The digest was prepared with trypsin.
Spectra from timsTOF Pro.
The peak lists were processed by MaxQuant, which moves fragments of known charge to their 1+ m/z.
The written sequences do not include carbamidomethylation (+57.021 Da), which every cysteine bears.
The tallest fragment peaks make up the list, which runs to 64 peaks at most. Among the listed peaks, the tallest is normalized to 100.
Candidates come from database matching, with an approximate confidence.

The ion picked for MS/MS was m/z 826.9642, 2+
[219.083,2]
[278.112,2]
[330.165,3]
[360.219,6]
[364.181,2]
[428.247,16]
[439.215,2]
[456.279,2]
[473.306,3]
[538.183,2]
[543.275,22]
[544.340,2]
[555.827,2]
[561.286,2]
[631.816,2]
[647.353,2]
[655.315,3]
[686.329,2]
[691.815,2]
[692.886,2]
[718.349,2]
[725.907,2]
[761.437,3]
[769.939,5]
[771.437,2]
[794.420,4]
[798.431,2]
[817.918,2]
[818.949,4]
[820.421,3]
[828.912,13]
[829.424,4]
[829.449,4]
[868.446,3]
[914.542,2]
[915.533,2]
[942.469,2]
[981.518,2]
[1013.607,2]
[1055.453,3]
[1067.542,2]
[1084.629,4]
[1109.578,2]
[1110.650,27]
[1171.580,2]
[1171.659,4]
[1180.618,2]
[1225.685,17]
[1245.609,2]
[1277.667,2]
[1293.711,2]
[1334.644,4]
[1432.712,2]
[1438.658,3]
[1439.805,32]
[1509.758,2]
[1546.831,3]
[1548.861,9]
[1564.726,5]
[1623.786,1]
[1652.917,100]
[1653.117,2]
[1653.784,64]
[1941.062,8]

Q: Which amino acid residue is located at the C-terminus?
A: Lysine (K)

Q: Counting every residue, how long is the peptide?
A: The peptide is 14 residues long.

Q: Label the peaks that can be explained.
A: 360.219 (y3), 428.247 (b3), 456.279 (y4-NH3), 473.306 (y4), 543.275 (b4), 544.340 (y5), 555.827 (y10++), 647.353 (b11++), 761.437 (y13-NH3++), 769.939 (y13++), 868.446 (b7), 914.542 (y8), 981.518 (b8), 1013.607 (y9), 1109.578 (b9), 1110.650 (y10), 1180.618 (b10), 1225.685 (y11), 1293.711 (b11), 1439.805 (y12), 1652.917 (precursor)

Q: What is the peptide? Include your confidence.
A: NVK(hib)DPVEIQALVNK - fairly confident

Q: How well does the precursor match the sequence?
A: m/z (calc) = 826.9645; error = -0.4 ppm.